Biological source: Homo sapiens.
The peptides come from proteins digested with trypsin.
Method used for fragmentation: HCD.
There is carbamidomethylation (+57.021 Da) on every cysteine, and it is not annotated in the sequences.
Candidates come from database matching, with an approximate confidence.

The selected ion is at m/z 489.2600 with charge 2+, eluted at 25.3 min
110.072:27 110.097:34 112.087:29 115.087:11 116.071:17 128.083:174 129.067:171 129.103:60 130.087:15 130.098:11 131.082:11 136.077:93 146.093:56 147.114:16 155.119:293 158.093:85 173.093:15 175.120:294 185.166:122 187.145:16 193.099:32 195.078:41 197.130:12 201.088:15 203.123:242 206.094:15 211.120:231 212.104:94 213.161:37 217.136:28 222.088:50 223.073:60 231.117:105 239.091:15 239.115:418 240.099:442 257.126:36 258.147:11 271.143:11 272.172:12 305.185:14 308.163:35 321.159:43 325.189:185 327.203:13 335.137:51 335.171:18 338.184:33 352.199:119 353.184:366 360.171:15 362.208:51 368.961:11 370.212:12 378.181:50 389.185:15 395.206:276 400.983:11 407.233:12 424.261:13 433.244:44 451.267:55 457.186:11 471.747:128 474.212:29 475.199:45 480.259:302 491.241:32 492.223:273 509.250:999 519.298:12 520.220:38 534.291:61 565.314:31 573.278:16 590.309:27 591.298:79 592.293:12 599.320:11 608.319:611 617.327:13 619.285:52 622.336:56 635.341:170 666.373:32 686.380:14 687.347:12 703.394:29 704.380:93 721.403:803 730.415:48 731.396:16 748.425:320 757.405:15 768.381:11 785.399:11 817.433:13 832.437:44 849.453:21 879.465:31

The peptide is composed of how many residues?
8 residues in total.

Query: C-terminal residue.
The residue is arginine (R).

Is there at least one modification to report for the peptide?
No reportable modification.

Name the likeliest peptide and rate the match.
QQLVNGYR
Estimated probability: 0.90

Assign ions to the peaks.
{"y1 +R": 175.120, "y2 +Y": 338.184, "y3 +G": 395.206, "y4 +N": 509.250, "y5 +V": 608.319, "y6 +L": 721.403, "b2 +QQ": 257.126, "b3 +L": 370.212, "y1-NH3": 158.093, "y2-NH3": 321.159, "y3-NH3": 378.181, "y4-H2O": 491.241, "y4-NH3": 492.223, "y5-NH3": 591.298, "y6-NH3": 704.380, "y7-NH3": 832.437, "b2-H2O": 239.115, "b2-NH3": 240.099, "b3-H2O": 352.199, "b3-NH3": 353.184, "b4-H2O": 451.267, "b5-H2O": 565.314, "b6-H2O": 622.336, "b7-H2O": 785.399, "prec-H2O(2+)": 480.259, "LV-CO internal": 185.166, "LV internal": 213.161, "VNG internal": 271.143, "LVN internal": 327.203, "NGY internal": 335.137, "imm R-NH3": 112.087, "imm Y": 136.077}

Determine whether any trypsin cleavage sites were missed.
None were missed.

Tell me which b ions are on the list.
b2 and b3.

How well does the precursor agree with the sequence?
Taking 489.2618 as the calculated m/z, the error equals -3.7 ppm.

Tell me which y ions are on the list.
y1, y2, y3, y4, y5 and y6.